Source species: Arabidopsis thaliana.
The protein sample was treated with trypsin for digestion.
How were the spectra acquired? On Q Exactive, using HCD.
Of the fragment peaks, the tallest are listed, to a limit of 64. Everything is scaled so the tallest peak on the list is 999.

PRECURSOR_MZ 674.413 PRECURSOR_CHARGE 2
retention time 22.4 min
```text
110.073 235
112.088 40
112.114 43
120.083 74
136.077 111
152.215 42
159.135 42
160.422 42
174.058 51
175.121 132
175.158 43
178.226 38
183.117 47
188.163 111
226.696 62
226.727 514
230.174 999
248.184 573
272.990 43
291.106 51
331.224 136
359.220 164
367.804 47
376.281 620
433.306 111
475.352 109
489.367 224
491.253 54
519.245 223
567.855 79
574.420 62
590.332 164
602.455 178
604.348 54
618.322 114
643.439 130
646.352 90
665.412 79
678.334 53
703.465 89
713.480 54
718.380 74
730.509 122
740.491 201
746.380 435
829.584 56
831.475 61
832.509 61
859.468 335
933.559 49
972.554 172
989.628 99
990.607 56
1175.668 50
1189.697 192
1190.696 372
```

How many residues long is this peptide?
It has 7 residues.

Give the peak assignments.
| m/z | ion |
|---|---|
| 376.281 | y1 +K(tmt) |
| 489.367 | y2 +I |
| 602.455 | y3 +L |
| 730.509 | y4 +Q |
| 829.584 | y5 +V |
| 989.628 | y6 +C(cam) |
| 359.220 | b1 +(tmt)-E |
| 519.245 | b2 +C(cam) |
| 618.322 | b3 +V |
| 746.380 | b4 +Q |
| 859.468 | b5 +L |
| 972.554 | b6 +I |
| 713.480 | y4-NH3 |
| 331.224 | a1 |
| 491.253 | a2 |
| 590.332 | a3 |
| 718.380 | a4 |
| 831.475 | a5 |
| 665.412 | parent-H2O++ |
| 230.174 | intact tag |

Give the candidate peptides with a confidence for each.
(tmt)-EC(cam)VQLIK(tmt), confident

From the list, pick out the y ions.
y1, y2, y3, y4, y5 and y6.

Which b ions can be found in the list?
b1, b2, b3, b4, b5 and b6.